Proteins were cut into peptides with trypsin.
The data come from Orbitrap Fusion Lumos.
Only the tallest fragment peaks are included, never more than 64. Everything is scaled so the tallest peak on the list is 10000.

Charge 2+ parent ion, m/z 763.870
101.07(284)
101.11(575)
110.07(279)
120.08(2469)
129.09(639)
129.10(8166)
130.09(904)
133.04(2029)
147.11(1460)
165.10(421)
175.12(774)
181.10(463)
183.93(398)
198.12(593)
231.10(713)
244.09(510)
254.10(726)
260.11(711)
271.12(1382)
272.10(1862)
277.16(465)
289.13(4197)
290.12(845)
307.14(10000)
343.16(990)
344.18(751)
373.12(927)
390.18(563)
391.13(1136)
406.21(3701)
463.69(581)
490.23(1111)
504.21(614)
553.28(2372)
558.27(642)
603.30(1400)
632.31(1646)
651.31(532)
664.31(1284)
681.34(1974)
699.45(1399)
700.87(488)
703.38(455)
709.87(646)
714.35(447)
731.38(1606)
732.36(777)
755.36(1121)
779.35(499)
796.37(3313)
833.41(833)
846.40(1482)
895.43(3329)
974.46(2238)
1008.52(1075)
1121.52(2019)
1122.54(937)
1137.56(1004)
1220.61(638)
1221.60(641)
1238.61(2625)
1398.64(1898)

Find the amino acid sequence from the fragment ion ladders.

Given a precursor m/z of 763.870 and a charge of 2+, the neutral mass equals 1525.725 Da.

Take water plus a proton (19.018) as the start and read the y series from the C-terminus:
y1 147.11: +128.09 = K
y2 307.14: +160.03 = C(+57.02)
y3 406.21: +99.07 = V
y4 553.28: +147.07 = F
y5 681.34: +128.06 = Q
y6 796.37: +115.03 = D
y7 895.43: +99.06 = V
y8 1008.52: +113.09 = L/I
y9 1137.56: +129.04 = E
y10 1238.61: +101.05 = T
y11 1398.64: +160.03 = C(+57.02)
Whole peptide (MH+) minus the last y ion: 128.09 = K

Reading the b ions from the N-terminus, with a proton (1.007) as the start:
b2 289.13: +288.12 = tentatively C(+57.02) + K, order unknown
b3 390.18: +101.05 = T
b5 632.31: +242.13 = tentatively E + L/I, or K + N, order unknown
b6 731.38: +99.07 = V
b7 846.40: +115.02 = D
b8 974.46: +128.06 = Q
b9 1121.52: +147.06 = F
MH+ minus water minus the last b ion: 387.20 = unidentified residues

KC[Carbamidomethyl]TEIVDQFVC[Carbamidomethyl]K, calculated mass 1525.727 Da, is the peptide that was matched. The ladders do not distinguish L from I.

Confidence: confident, 99%
Fragment ions:
147.11	y1
307.14	y2
406.21	y3
553.28	y4
681.34	y5
796.37	y6
895.43	y7
1008.52	y8
1137.56	y9
1238.61	y10
1398.64	y11
289.13	b2
390.18	b3
632.31	b5
731.38	b6
846.40	b7
974.46	b8
1121.52	b9
1220.61	b10
129.10	y1-H2O
130.09	y1-NH3
290.12	y2-NH3
664.31	y5-NH3
1221.60	y10-NH3
271.12	b2-H2O
272.10	b2-NH3
714.35	b6-NH3
101.11	a1
703.38	a6
755.36	prec-NH3++
231.10	int TE
244.09	int DQ
260.11	int VC[Carbamidomethyl]
343.16	int VDQ
344.18	int TEI
373.12	int C[Carbamidomethyl]TE-H2O
391.13	int C[Carbamidomethyl]TE
504.21	int C[Carbamidomethyl]TEI
101.07	imm. Q
120.08	imm. F
133.04	imm. C(cam)